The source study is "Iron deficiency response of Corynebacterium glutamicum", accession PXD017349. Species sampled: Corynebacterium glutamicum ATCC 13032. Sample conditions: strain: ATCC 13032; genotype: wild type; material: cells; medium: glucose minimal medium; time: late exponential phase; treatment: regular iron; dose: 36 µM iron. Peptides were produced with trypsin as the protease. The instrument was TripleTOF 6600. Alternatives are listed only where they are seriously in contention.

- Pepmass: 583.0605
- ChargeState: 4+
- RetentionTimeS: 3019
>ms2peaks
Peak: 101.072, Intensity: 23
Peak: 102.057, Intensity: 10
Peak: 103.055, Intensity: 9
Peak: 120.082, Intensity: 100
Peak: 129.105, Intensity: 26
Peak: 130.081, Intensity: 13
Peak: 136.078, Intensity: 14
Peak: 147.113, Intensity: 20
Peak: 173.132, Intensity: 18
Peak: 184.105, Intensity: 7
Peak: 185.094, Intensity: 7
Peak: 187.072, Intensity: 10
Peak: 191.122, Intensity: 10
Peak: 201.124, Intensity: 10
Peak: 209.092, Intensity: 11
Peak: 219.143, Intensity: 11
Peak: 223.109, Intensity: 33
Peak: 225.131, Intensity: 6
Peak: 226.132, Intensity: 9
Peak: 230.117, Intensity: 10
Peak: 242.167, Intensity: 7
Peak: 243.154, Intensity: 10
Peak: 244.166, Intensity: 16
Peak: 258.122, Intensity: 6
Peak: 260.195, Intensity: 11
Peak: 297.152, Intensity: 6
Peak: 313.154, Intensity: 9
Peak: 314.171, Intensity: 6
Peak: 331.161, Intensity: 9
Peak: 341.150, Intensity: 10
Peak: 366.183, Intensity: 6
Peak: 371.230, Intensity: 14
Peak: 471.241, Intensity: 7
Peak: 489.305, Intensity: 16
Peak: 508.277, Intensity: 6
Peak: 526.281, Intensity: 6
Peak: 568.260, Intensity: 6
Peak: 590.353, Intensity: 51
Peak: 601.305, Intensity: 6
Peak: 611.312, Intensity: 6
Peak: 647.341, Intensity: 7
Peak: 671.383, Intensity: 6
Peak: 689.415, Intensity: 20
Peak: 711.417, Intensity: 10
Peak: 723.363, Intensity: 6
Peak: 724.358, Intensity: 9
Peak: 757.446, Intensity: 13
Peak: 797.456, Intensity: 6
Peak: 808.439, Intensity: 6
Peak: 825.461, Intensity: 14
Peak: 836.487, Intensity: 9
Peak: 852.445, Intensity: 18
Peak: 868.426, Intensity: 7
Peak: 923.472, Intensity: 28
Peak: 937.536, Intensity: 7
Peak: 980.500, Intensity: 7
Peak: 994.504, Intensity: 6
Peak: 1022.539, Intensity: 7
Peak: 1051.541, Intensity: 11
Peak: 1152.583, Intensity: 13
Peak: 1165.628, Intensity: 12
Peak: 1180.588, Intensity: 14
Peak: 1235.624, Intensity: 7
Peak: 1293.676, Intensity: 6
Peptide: NKAQLRNPGADAGEAFVTTQLK
Confidence: 90%
Alternative assignments: none
Calculated mass: 2328.2186 Da | Precursor error: -2.4 ppm | Matched intensity: 45% | Cleavages seen: 10 of 21 | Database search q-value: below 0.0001 | From protein: Pyruvate dehydrogenase E1 component (aceE, Q8NNF6) | Taxon: Corynebacterium glutamicum | Precursor neutral mass: 2328.213 Da
Labelled peaks:
| m/z | ion |
|---|---|
| 101.072 | Q immonium |
| 102.057 | E immonium |
| 120.082 | F immonium |
| 147.113 | y1 |
| 225.131 | b2-H2O |
| 260.195 | y2 |
| 297.152 | b3-NH3 |
| 313.154 | int. TTQ-H2O |
| 331.161 | int. TTQ |
| 341.150 | int. PGAD |
| 371.230 | y3-NH3 |
| 489.305 | y4 |
| 590.353 | y5 |
| 647.341 | b13++ |
| 689.415 | y6 |
| 711.417 | b6 |
| 808.439 | b7-NH3 |
| 825.461 | b7 |
| 836.487 | y7 |
| 1165.628 | b11 |
| 1293.676 | b13 |